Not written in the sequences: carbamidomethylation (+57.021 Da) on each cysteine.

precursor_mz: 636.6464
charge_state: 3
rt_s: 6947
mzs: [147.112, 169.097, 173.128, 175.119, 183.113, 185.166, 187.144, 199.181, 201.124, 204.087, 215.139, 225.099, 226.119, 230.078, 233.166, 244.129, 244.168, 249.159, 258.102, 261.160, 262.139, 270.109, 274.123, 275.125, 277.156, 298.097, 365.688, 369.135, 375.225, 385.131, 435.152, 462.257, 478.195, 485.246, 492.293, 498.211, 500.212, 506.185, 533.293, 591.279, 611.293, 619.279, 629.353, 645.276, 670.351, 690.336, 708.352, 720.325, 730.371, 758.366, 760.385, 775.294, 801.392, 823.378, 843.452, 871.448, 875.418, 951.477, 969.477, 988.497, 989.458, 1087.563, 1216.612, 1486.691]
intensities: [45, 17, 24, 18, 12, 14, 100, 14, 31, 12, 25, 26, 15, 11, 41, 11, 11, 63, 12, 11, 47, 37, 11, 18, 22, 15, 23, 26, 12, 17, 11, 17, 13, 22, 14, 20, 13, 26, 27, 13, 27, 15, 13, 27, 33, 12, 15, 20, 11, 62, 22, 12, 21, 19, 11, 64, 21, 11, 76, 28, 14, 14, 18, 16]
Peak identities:
- y1 +R, 175.119
- y4 +GFL, 492.293
- y5 +H, 629.353
- y6 +M, 760.385
- y7 +D, 875.418
- y8 +L, 988.497
- y9 +V, 1087.563
- y10 +E, 1216.612
- b2 +LY, 277.156
- a2, 249.159
Suggested sequence: LYASEQEVLDMHGFLR (0.99)
Mods: none; Elemental formula: C85H130N22O26S; Calculated mass: 1906.9247 Da; Protein: PML nuclear body scaffold (Pml, F1M589); Location: 359-374; Protein's organism: Rattus norvegicus; Order not shown by the fragments: L1-Y2, A3-Q6, G13-L15

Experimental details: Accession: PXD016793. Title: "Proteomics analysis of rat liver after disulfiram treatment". Sample species: Rattus norvegicus. Conditions of this sample: strain: Sprague-Dawley; material: liver; treatment: none (standard diet alone); dose: 0 mg/kg body weight; medium: standard diet; time: 12 weeks. Cleaved with trypsin. Instrument used: Q Exactive. Fragmentation used: HCD.